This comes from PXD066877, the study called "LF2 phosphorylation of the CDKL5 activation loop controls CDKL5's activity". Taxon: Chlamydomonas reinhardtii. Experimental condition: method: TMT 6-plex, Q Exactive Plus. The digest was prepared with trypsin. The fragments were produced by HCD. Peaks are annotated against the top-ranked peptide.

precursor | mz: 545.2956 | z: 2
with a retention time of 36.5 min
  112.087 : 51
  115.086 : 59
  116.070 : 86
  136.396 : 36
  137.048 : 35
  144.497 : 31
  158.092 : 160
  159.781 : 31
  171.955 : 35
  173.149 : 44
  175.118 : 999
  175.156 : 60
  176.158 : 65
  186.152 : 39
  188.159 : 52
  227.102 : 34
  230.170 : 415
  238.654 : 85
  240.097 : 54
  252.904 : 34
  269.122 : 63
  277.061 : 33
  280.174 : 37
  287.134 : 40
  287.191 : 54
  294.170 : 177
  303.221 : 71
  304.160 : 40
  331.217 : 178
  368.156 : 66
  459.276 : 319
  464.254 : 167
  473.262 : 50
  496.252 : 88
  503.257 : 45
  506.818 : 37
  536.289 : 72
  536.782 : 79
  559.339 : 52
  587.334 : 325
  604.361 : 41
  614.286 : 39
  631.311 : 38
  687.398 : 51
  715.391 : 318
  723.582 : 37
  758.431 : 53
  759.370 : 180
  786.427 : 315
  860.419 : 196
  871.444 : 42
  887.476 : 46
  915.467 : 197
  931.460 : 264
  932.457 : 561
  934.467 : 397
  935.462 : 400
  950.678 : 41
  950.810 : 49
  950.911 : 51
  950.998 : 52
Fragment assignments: y1 (175.118) | whole tag (230.170) | b3 (587.334) | b2 (459.276) | b4 (715.391) | b5 (786.427) | b6 (915.467) | y6 (759.370) | b1 (331.217) | y1-NH3 (158.092) | prec-NH3 2+ (536.782) | prec-H2O 2+ (536.289) | a1 (303.221) | a5 (758.431) | a3 (559.339) | a4 (687.398) | immonium R-NH3 (112.087) | a6 (887.476) | y4 (503.257) | y2 (304.160) | y2-NH3 (287.134) | y5-NH3 (614.286) | y5 (631.311)
Suggested sequence: [TMT6plex]-TQQQAER (0.99)
Formula: C41[13C]4H77N14[15N]O16
Calculated monoisotopic mass: 1088.5777 Da
Share of listed intensity explained: 53%
Backbone bonds with an ion: 6 of 6
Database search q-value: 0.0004
Taxon: Chlamydomonas reinhardtii
Order not shown by the fragments: none